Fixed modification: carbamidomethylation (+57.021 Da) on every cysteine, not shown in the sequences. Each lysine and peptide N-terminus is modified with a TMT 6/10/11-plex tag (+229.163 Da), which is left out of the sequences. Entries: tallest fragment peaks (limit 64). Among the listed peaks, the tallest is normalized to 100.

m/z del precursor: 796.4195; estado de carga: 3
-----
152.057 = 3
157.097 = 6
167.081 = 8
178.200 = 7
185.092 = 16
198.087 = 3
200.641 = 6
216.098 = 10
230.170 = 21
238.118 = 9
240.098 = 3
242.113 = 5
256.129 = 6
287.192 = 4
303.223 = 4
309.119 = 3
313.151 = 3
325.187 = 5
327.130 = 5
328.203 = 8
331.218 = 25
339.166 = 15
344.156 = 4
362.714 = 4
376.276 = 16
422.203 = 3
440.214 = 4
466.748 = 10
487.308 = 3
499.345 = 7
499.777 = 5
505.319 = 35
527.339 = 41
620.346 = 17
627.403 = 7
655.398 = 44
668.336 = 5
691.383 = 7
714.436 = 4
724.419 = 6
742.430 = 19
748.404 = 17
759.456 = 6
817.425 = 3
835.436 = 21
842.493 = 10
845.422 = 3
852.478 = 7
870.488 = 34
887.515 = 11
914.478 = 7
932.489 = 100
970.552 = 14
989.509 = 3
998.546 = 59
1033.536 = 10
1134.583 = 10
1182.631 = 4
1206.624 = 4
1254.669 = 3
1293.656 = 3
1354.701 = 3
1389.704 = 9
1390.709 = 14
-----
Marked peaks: 157.097 is int PS-28, 167.081 is int PS-18, 185.092 is int PS, 198.087 is int QS-18, 216.098 is int QS, 230.170 is whole tag, 238.118 is int PSA-18, 242.113 is int PSG, 256.129 is int PSA, 303.223 is a1, 313.151 is int QPS, 325.187 is int PVQ, 331.218 is b1, 344.156 is int QSQ, 376.276 is y1, 466.748 is y7(2+), 487.308 is y2-18, 499.345 is a3, 505.319 is y2, 527.339 is b3, 620.346 is y3, 627.403 is a4, 655.398 is b4, 668.336 is int PVQSQQ, 691.383 is y4, 714.436 is a5, 724.419 is b5-18, 742.430 is b5, 748.404 is y5, 817.425 is y6-18, 835.436 is y6, 842.493 is a6, 852.478 is b6-18, 870.488 is b6, 914.478 is y7-18, 932.489 is y7, 970.552 is a7, 998.546 is b7, 1033.536 is y8, 1134.583 is y9, 1182.631 is b9, 1389.704 is y12, 1390.709 is y12 M+1
Peptide matches:
1. TPVQSQQPSATTPSGADEK (high, 99%)
Formula: C95[13C]8H169N25[15N]2O37
Monoisotopic mass: 2386.2382 Da
Share of listed intensity explained: 86%
From protein: 26S proteasome non-ATPase regulatory subunit 2 (Psmd2, Q8VDM4)
Location: 9-27
Order not fixed by the main ion series: P2-V3, P8-S9

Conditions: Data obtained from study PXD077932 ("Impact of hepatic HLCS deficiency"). Sample species: Mus musculus. Sample details: run type: fraction series; material: liver; genotype: Hlcs floxed; time: 24 h fasted; tmt mix: eGFP-injected control and iCre-injected Hlcs liver knockout; fraction: 18. Peptides were produced with trypsin as the protease. Acquisition details: instrument Orbitrap Fusion Lumos, fragmentation HCD.